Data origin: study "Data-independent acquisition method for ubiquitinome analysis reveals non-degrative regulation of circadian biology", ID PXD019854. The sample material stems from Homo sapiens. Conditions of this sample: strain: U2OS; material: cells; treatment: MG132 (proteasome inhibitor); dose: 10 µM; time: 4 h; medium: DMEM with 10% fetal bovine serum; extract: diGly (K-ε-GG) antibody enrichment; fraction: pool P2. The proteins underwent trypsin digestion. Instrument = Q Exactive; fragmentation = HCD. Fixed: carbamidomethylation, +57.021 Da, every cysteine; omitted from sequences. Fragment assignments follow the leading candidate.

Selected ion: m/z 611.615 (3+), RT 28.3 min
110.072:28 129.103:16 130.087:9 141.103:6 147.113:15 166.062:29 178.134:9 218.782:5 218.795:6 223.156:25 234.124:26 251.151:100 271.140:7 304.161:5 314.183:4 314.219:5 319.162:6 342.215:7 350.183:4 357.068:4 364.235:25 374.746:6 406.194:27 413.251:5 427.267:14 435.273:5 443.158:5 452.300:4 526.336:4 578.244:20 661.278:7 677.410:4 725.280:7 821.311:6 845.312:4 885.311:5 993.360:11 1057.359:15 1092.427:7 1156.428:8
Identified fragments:
147.11 → y1 +K
319.16 → y3 +GD
406.19 → y4 +S
578.24 → y6 +GD
725.28 → y7 +M[Oxidation]
885.31 → y8 +C
443.16 → y8++
1057.36 → y10 +GD
1156.43 → y11 +V
251.15 → b2 +LH
364.24 → b3 +L
435.27 → b4 +A
677.41 → b5 +K[GG]
129.10 → y1-H2O
130.09 → y1-NH3
661.28 → y7-CH4SO
821.31 → y8-CH4SO
993.36 → y10-CH4SO
1092.43 → y11-CH4SO
223.16 → a2
314.18 → int. AK[GG]
314.22 → int. K[GG]V-CO
342.22 → int. K[GG]V
413.25 → int. AK[GG]V
427.27 → int. LAK[GG]
526.34 → int. LAK[GG]V
110.07 → Imm-H
Possible peptides:
* LHLAK[GG]VGDCM[Oxidation]GDSGDK (0.99)
PTMs: a diglycine remnant of ubiquitin on K5 and oxidation on M10
Chemical formula: C73H121N23O28S2
Theoretical neutral mass: 1831.8193 Da
Source protein: Sodium-dependent phosphate transporter 1 (SLC20A1, Q8WUM9)
Measured neutral mass: 1831.823 Da
Residues whose order the peaks leave open: L1-H2, G7-D8, G11-D12, G14-D15